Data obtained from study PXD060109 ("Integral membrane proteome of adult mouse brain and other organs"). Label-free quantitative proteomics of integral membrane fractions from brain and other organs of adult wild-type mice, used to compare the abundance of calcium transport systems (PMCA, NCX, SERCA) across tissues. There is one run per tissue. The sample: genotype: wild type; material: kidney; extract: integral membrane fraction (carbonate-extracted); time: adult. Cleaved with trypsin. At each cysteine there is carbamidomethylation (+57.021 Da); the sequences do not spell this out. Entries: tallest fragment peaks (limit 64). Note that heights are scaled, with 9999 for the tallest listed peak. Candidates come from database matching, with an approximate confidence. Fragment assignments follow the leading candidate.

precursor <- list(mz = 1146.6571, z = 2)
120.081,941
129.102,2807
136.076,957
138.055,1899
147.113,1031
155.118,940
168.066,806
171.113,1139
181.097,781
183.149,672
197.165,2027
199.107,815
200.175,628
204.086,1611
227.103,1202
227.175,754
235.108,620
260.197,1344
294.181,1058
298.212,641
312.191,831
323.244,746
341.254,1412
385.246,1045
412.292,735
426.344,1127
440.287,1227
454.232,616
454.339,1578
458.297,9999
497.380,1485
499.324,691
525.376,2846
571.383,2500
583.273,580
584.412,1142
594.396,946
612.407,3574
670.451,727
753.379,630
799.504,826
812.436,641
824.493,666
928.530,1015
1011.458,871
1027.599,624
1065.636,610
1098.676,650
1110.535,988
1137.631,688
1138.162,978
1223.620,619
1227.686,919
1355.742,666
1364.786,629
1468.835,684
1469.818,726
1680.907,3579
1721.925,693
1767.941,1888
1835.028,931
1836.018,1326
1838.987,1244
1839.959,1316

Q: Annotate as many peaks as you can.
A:
147.11	y1 +K
260.20	y2 +L
458.30	y4 +PT
571.38	y5 +L
670.45	y6 +V
799.50	y7 +E
928.53	y8 +E
1027.60	y9 +V
1227.69	y11 +EA
1355.74	y12 +Q
1468.84	y13 +L
1680.91	y15 +PD
1767.94	y16 +S
1838.99	y17 +A
341.25	b3 +KVL
454.34	b4 +L
525.38	b5 +A
612.41	b6 +S
824.49	b8 +PD
1065.64	b10 +LQ
1364.79	b13 +EAV
1721.93	b16 +EEV
1835.03	b17 +L
129.10	y1-H2O
440.29	y4-H2O
323.24	b3-H2O
594.40	b6-H2O
200.18	a2
426.34	a4
497.38	a5
584.41	a6
1138.16	precursor-NH3 2+
171.11	int. AV
181.10	int. PT-H2O
199.11	int. PT
227.18	int. LL
294.18	int. LPT-H2O
298.21	int. LLA
312.19	int. LPT
385.25	int. LLAS
454.23	int. PDLQ
583.27	int. PDLQE
1836.02	b17 isotope

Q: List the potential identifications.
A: KVLLASPDLQEAVEEVLPTLK [almost certain]

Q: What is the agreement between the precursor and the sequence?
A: The calculated m/z is 1146.6567, so the error is +0.4 ppm.

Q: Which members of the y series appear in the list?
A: y1, y2, y4, y5, y6, y7, y8, y9, y11, y12, y13, y15, y16 and y17.

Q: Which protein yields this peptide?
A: Long-chain fatty acid transport protein 2 (Slc27a2, O35488), residues 153 to 173.

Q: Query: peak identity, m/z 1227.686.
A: The peak at m/z 1227.686 is y11: the last 11 residues (EAVEEVLPTLK), charge 1+.